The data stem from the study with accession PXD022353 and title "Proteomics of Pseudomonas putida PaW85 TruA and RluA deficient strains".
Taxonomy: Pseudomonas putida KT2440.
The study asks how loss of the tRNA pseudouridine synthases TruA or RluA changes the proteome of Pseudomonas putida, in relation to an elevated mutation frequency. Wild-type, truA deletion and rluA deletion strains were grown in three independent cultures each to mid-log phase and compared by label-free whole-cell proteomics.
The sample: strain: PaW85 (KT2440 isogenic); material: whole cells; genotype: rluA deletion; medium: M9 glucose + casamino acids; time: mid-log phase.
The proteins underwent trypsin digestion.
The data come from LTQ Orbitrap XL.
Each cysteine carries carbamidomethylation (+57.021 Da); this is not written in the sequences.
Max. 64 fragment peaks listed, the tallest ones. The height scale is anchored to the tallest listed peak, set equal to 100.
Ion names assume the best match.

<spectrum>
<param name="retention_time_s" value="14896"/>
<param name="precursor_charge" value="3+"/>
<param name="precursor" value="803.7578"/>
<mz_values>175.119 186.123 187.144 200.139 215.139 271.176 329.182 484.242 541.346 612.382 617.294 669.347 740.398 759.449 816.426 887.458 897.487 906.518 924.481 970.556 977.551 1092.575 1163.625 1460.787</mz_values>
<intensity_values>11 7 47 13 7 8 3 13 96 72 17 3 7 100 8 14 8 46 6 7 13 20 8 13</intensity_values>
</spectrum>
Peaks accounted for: 175.12 y1 +R, 541.35 y5, 271.18 y5²⁺, 612.38 y6 +A, 759.45 y7 +F, 906.52 y8 +F, 977.55 y9 +A, 1092.58 y10 +D, 1163.63 y11 +A, 1460.79 y14 +PSL, 617.29 b6, 186.12 GK internal, 484.24 PSLAD internal
Suggested sequence: DSGPFLFGKPSLADAFFAPVAVR
Reliability: 90%
Next best: none in contention
Chemical formula: C115H169N27O30
Calculated monoisotopic mass: 2408.2529 Da
Mass error: -0.5 ppm
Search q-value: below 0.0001
Measured neutral mass: 2408.252 Da
Residues the ladder does not order: D1-L6, F7-K9, P10-L12, P19-V22